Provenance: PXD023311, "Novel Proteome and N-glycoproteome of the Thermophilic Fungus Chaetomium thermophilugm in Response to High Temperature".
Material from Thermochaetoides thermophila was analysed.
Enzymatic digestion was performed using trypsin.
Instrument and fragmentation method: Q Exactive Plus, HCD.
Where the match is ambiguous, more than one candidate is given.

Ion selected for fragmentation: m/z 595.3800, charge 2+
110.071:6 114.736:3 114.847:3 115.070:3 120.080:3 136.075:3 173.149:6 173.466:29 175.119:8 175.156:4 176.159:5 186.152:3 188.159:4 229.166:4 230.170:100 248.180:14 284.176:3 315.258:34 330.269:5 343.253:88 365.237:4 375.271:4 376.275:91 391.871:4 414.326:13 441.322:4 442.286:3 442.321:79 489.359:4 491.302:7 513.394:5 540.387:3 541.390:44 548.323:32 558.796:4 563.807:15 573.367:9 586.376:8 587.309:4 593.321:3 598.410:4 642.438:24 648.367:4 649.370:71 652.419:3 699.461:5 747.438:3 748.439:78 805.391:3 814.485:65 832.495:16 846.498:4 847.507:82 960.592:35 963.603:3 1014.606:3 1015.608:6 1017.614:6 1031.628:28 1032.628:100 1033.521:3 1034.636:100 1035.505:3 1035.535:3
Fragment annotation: y(1) +K[TMT6plex] 376.275; y(2) +D 491.302; y(3) +G 548.323; y(4) +T 649.370; y(5) +V 748.439; y(6) +V 847.507; b(1) +[TMT6plex]-L 343.253; b(2) +V 442.321; b(3) +V 541.390; b(4) +T 642.438; b(5) +G 699.461; b(6) +D 814.485; a(1) 315.258; a(2) 414.326; a(3) 513.394; precursor-H2O(2+) 586.376; whole tag 230.170
Leading candidate: [TMT6plex]-LVVTGDK[TMT6plex]
Probability: 0.99
Monoisotopic mass: 1188.7484 Da
Mass error: -2.5 ppm
Bond coverage: 6 of 6
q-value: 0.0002
Protein: Small ribosomal subunit protein mS29 (CTHT_0057250, G0SCH5)
Protein positions: 188-194
Species: Chaetomium thermophilum